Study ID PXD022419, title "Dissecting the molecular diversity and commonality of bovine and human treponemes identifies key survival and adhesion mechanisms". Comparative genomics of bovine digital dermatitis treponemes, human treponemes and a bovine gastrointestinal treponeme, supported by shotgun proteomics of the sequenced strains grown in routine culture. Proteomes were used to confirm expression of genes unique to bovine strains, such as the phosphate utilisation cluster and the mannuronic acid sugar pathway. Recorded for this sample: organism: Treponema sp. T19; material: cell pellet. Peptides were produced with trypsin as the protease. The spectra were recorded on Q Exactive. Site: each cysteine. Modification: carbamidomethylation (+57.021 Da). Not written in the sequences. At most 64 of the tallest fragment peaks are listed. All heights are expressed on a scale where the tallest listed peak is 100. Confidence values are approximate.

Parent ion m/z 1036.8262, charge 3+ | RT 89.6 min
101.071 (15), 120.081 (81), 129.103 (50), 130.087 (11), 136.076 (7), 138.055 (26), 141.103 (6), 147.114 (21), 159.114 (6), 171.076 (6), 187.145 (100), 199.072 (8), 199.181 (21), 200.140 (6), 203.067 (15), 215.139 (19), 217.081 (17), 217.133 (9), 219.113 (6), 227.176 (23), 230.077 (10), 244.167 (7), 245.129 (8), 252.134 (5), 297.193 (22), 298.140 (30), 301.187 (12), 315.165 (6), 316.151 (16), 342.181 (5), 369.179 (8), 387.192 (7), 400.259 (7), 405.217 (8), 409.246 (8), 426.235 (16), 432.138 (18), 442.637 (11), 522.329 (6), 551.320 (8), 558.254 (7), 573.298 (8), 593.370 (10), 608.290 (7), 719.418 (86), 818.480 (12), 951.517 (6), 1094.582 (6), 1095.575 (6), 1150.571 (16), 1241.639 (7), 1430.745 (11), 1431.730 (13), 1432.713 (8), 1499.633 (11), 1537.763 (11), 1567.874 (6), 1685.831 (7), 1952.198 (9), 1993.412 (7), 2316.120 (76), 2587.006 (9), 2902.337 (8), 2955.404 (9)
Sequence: TISDNDFPPFTDSSNTQFFEVPAKEFK (confidence 90%)
Mods: none | Precursor mass error: +5.4 ppm | Intensity explained: 59% | Cleavages seen: 7 of 26 | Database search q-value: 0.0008 | Order taken from the database: T1-I2, S3-F7, P8-F18, F19-E20, P22-A23, K24-F26
Annotated peaks: a2 at 187.15; y6 at 719.42; F immonium at 120.08; y20 at 2316.12; y1-H2O at 129.10; PAK internal at 297.19; y1 at 147.11; b2 at 215.14; SDND internal at 432.14; PAKE internal at 426.24; Q immonium at 101.07; SD internal at 203.07; y7 at 818.48; y1-NH3 at 130.09; DN internal at 230.08; FP-CO internal at 217.13; y3-H2O at 405.22; y4 at 551.32; FP internal at 245.13; PPFTD internal at 558.25; y9 at 1094.58; AK internal at 200.14; FPP internal at 342.18
Looks chimeric with: ESVAFGATDELSGVDALYVK (2+, m/z 1036.02): b2 at 217.08; b3 at 316.15; y3 at 409.25; y4 at 522.33; y5 at 593.37; y9 at 951.52